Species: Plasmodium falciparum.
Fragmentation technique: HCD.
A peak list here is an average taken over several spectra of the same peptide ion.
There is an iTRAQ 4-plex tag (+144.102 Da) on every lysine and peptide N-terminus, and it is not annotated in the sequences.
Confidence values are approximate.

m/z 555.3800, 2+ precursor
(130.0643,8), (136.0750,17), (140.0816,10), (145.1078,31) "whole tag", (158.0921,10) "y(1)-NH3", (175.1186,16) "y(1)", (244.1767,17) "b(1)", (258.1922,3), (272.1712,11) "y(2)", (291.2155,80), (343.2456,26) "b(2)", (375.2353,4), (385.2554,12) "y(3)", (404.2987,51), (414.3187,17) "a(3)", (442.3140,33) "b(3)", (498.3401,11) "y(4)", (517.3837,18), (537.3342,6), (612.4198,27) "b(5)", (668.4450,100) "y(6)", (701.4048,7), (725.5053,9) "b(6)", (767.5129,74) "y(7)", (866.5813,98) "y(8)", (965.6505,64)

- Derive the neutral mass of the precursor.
  Neutral mass = 2 × (m/z − 1.00728) = 1108.745 Da.

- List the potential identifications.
  VVVLGLLPR - 0.99

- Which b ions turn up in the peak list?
  b1, b2, b3, b5 and b6.

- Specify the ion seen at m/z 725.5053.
  m/z 725.5053 corresponds to b(6), i.e. the first 6 residues (VVVLGL), charge 1+.